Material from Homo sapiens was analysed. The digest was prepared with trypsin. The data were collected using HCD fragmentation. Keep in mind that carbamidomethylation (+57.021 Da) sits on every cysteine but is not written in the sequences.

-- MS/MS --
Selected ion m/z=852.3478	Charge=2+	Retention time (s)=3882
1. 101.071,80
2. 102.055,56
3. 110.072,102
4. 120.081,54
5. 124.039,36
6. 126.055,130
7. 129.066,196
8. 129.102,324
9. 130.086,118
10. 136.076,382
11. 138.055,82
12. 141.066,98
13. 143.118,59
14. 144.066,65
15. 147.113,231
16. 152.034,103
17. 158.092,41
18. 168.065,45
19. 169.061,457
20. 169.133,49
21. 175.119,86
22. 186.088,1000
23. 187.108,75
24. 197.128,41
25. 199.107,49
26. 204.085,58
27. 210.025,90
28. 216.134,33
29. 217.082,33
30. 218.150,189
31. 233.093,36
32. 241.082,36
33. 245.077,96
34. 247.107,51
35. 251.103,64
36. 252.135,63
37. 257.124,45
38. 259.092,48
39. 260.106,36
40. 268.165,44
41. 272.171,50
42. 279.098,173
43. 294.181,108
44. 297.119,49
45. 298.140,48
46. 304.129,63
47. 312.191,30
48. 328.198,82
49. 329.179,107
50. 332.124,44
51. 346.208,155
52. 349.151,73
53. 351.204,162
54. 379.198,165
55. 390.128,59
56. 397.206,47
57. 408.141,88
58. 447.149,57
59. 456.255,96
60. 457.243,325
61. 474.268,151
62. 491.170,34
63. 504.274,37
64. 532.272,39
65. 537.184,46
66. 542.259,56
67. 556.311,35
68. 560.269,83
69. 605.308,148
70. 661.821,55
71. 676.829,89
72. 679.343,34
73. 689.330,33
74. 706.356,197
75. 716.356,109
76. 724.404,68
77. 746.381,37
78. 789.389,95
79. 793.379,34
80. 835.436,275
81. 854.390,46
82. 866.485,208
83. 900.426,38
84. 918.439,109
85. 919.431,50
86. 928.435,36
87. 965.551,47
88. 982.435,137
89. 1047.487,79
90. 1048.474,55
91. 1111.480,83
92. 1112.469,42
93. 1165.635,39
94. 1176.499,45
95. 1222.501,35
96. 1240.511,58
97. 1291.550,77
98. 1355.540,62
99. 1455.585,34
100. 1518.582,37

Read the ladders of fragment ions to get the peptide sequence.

Neutral mass 1702.681 Da (precursor m/z 852.3478, 2+).

Take water plus a proton (19.018) as the start and read the y series from the C-terminus:
y1 147.113: +128.095 = K
y2 218.150: +71.037 = A
y3 346.208: +128.058 = Q
y4 474.268: +128.060 = Q
y5 605.308: +131.040 = M
y6 706.356: +101.048 = T
y8 982.435: +276.079 = possibly E + M(+15.99) (order not shown)
y9 1111.480: +129.045 = E
y10 1240.511: +129.031 = E
y11 1355.540: +115.029 = D
Last y ion to MH+: 348.15 = a stretch that the mass alone does not identify

From the N-terminus, the b series, with one proton (1.007) as its origin:
b2 186.088: +185.081 = possibly A + N, or G + Q (order not shown)
b3 349.151: +163.063 = Y

These singly charged ions give only part of the sequence: (185.081 Da)YDEE(276.079 Da)TMQQAK.

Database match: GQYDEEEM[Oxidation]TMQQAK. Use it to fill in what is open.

Gap 185.081 -> GQ (185.080)
Gap 276.079 -> EM[Oxidation] (276.078)
Whole peptide: calculated 1702.681 Da, measured 1702.681.

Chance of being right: 99%
Fragment matches:
- b2, 186.088
- b2-17, 169.061
- Y immonium, 136.076
- y4-17, 457.243
- y1-18, 129.102
- y1, 147.113
- y6, 706.356
- y2, 218.150
- int(YD), 279.098
- y3, 346.208
- y4, 474.268
- y5, 605.308
- y8, 982.435
- y1-17, 130.086
- y8-64, 918.439
- y3-17, 329.179
- y4-18, 456.255
- int(DE), 245.077
- y7-64, 789.389
- int(YDE), 408.141
- y9, 1111.480
- y3-18, 328.198
- Q immonium, 101.071
- y11-64, 1291.550
- b3, 349.151
- int(YD-28), 251.103
- y11, 1355.540
- int(YDE-18), 390.128
- y10, 1240.511
- b4-17, 447.149
- E immonium, 102.055
- int(EE), 259.092
- int(YDEE), 537.184
- int(QQ), 257.124
- b3-17, 332.124
- a2, 158.092
- int(MQ), 260.106
- int(EE-18), 241.082
- y10-18, 1222.501
- int(DE-28), 217.082
- y6-17, 689.330